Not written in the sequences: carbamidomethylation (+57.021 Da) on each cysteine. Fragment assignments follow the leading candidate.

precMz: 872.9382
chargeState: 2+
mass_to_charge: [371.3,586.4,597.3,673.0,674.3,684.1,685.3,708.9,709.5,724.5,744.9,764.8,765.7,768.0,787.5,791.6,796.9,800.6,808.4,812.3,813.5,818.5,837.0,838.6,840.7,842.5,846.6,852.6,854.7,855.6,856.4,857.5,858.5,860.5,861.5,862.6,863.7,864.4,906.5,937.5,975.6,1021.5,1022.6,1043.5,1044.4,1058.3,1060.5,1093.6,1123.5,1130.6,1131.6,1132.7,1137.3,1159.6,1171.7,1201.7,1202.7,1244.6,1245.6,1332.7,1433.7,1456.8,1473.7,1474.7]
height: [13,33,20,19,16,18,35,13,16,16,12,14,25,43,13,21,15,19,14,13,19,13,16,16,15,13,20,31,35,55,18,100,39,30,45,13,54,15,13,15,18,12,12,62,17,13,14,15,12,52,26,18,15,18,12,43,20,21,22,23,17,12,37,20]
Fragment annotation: y3 +VPR = 371.3, y5 +TN = 586.4, y6 +V = 685.3, y7 +D = 800.6, y8 +G = 857.5, y9 +W = 1043.5, y10 +S = 1130.6, y11 +A = 1201.7, y12 +M = 1332.7, y13 +T = 1433.7, b10 = 1060.5, b11 +V = 1159.6, b14 +TNV = 1473.7, b6-H2O = 597.3, precursor-H2O(2+) = 863.7, y8 13C = 858.5, y9 13C = 1044.4, y10 13C = 1131.6, y11 13C = 1202.7, b14 13C = 1474.7
ID: TPLTMASWGDVTNVPR
Assignment confidence: 99%
Formula: C76H121N21O24S | Precursor error: +0.3 ppm | Protein match: Alpha-MPP (KP509_14G086800, A0A8T2TBP3) | Protein's organism: Ceratopteris richardii | Observed mass: 1743.862 Da

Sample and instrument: Species sampled: Ceratopteris richardii. Conditions of this sample: run type: fraction series; material: frond extract; extract: native extract, size exclusion chromatography. Enzymatic digestion was performed using trypsin. For these measurements the instrument was Orbitrap Fusion. Fragment m/z values are accurate only to about 0.5.